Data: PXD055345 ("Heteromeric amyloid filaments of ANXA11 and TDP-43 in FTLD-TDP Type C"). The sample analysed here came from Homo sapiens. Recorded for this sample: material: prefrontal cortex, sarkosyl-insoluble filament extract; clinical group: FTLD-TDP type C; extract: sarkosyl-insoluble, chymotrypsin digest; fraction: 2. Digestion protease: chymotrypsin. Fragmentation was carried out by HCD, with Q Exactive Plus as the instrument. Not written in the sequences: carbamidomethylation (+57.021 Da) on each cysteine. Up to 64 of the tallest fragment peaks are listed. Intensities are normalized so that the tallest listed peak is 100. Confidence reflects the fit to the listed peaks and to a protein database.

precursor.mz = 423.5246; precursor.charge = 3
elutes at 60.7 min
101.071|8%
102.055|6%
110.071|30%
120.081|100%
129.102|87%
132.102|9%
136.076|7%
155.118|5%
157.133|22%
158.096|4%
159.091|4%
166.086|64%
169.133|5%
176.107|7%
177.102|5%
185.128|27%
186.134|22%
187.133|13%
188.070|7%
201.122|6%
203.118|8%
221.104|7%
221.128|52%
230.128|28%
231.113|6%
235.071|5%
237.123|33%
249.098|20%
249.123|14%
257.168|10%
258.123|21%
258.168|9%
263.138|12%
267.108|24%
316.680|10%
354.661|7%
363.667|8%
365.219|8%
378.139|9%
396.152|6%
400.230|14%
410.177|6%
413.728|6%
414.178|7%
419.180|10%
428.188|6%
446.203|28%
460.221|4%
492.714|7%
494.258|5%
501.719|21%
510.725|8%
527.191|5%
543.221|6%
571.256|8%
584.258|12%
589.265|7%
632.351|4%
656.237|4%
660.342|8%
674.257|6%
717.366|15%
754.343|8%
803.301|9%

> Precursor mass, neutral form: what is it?
Neutral mass = 3 × (m/z − 1.00728) = 1267.552 Da.

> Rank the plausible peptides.
TFEHEMEKAF (99%)

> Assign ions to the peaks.
* 102.055 = immonium E
* 110.071 = immonium H
* 120.081 = immonium F
* 166.086 = y1
* 221.128 = a2
* 231.113 = b2-H2O
* 237.123 = y2
* 249.098 = int EH-H2O
* 249.123 = b2
* 267.108 = int EH
* 365.219 = y3
* 378.139 = int EHE-H2O
* 396.152 = int EHE
* 414.178 = int FEH
* 446.203 = y7++
* 460.221 = int MEKA
* 494.258 = y4
* 501.719 = y8-H2O++
* 510.725 = y8++
* 527.191 = int EHEM
* 543.221 = int FEHE
* 584.258 = y9++
* 754.343 = y6

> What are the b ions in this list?
b2.

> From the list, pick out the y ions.
y1, y2, y3, y4, y6, y7, y8 and y9.

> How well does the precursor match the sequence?
We calculate m/z 423.5254, so the error is -1.9 ppm.

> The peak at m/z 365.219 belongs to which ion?
The peak at m/z 365.219 is y3: the last 3 residues (KAF), charge 1+.